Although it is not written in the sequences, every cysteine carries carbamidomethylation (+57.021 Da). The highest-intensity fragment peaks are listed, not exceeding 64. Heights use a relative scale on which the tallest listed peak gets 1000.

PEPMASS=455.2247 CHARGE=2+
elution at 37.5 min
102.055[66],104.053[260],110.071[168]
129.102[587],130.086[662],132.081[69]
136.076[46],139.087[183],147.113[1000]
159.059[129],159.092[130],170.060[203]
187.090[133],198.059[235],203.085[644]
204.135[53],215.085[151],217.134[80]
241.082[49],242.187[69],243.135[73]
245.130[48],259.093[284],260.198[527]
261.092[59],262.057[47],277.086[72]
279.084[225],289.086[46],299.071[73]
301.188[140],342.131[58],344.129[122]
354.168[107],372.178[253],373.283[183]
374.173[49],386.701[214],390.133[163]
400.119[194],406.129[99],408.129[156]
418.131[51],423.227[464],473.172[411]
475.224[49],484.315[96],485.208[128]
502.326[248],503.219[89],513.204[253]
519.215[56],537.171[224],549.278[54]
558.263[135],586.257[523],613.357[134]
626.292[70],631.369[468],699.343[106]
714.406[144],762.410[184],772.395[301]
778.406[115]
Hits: {"M[+15.9949]MEEIIK": 0.65, "MM[+15.9949]EEIIK": 0.30}
Localization is not certain.
Organism: Zalophus californianus
Precursor neutral mass: 908.435 Da
Peaks accounted for under the best match: 102.055 immonium E, 104.053 immonium M, 129.102 y1-H2O, 130.086 y1-NH3, 147.113 y1, 215.085 b2-CH4SO, 242.187 y2-H2O, 260.198 y2, 279.084 b2, 344.129 b3-CH4SO, 354.168 EEI-H2O internal, 372.178 EEI internal, 373.283 y3, 390.133 MEE internal, 408.129 b3, 423.227 p-CH4SO++, 473.172 b4-CH4SO, 484.315 y4-H2O, 502.326 y4, 503.219 MEEI internal, 537.171 b4, 586.257 b5-CH4SO, 613.357 y5-H2O, 631.369 y5, 699.343 b6-CH4SO, 762.410 y6

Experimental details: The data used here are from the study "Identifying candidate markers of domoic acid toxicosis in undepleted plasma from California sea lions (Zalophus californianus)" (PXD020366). Species of origin: Zalophus californianus. Recorded for this sample: material: plasma, undepleted. enzyme=trypsin. Instrument | Orbitrap Fusion Lumos.